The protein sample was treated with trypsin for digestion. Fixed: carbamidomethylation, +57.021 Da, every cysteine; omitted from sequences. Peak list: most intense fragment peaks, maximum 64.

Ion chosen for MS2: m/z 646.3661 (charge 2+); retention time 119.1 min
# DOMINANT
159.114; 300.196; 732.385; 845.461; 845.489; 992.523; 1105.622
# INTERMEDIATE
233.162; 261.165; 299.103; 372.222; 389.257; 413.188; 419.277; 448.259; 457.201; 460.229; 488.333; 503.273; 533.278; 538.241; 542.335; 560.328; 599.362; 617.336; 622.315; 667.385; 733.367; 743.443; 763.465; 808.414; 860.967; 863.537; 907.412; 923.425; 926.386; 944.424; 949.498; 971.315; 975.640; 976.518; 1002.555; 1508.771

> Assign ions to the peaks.
389.257 [y3 +LTR] | 732.385 [y6 +DEV] | 845.461 [y7 +L] | 992.523 [y8 +F] | 1105.622 [y9 +L] | 300.196 [b3 +SVL] | 372.222 [y3-NH3] | 599.362 [y5-H2O] | 542.335 [b5-H2O] | 159.114 [a2]

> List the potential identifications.
SVLFLDEVLTR (0.99)

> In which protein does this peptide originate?
Uncharacterized protein (D915_000003, A0A4E0RYP5), residues 98 to 108.

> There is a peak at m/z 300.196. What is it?
m/z: 300.196 | Ion: b3 | Description: the first 3 residues (SVL), charge 1+

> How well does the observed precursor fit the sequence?
Calc. m/z 646.3665, error -0.5 ppm.